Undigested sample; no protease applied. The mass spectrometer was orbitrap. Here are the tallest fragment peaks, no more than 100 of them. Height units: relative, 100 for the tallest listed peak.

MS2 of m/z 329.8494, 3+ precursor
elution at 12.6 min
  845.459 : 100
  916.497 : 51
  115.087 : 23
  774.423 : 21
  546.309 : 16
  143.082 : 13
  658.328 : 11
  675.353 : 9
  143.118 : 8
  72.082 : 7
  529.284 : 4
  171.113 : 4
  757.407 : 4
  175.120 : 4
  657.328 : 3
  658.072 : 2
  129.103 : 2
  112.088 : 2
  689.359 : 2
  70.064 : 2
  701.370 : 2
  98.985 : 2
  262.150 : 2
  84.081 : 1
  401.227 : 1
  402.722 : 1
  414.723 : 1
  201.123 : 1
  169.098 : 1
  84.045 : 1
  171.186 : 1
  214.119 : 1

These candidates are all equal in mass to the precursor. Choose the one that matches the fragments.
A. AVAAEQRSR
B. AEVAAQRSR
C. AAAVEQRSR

C, which is AAAVEQRSR. Matched b and y fragment ions: 6 for A, 4 for B and 9 for C.

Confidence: 99%
Fragment annotation: immonium V 72.08, immonium E-H2O 84.05, immonium R-NH3 112.09, a2 115.09, b2 143.08, int. AV-CO 143.12, int. AV 171.11, y1 175.12, b3 214.12, y2 262.15, y3-NH3 401.23, y7-NH3++ 414.72, y4-NH3 529.28, y4 546.31, y5-NH3 658.33, y5 675.35, y6 774.42, y7 845.46, y8 916.50